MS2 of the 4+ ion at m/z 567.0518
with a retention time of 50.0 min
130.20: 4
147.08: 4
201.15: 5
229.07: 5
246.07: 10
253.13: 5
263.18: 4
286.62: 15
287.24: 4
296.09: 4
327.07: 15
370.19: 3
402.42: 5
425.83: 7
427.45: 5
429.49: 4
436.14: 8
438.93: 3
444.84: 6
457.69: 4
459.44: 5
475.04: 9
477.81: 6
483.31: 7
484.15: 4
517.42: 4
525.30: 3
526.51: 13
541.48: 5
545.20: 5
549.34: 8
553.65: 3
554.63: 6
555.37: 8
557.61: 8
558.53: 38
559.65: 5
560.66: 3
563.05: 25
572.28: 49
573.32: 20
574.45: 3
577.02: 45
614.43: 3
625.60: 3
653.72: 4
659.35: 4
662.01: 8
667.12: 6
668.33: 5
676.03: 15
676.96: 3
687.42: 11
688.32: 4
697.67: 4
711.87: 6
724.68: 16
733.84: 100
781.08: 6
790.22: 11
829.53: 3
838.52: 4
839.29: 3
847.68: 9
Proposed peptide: LRVPSDRLNTPTDLDPNDVK (prob. 99%)
Mods: none
Elemental formula: C96H161N29O34
Theoretical neutral mass: 2264.1761 Da
Mass error: +0.9 ppm
Matched intensity: 53%
Backbone bonds with an ion: 9 of 19
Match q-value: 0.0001
Residues whose order the peaks leave open: L1-N9, P11-T12, N17-D18
Peak assignments: 733.84 (b(13)++) | 572.28 (y(5)) | 577.02 (b(10)++) | 573.32 (y(5) isotope) | 286.62 (y(5)++) | 676.03 (b(12)++) | 526.51 (b(9)++) | 687.42 (y(6)) | 790.22 (b(14)++) | 246.07 (y(2)) | 847.68 (b(15)++) | 475.04 (y(4)) | 557.61 (y(10)++) | 555.37 (y(5)-NH3) | 253.13 (b(2)-NH3) | 688.32 (y(6) isotope) | 147.08 (y(1))

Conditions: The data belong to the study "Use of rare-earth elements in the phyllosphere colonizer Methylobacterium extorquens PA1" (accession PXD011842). The material is from Methylorubrum extorquens PA1. The sample: strain: PA1; material: bacterial cells; setting: in planta (Arabidopsis thaliana phyllosphere). The enzyme used for digestion was trypsin. The mass spectrometer used was Orbitrap Fusion, with HCD as the fragmentation method. MS2 resolution: low (0.5 m/z tolerance).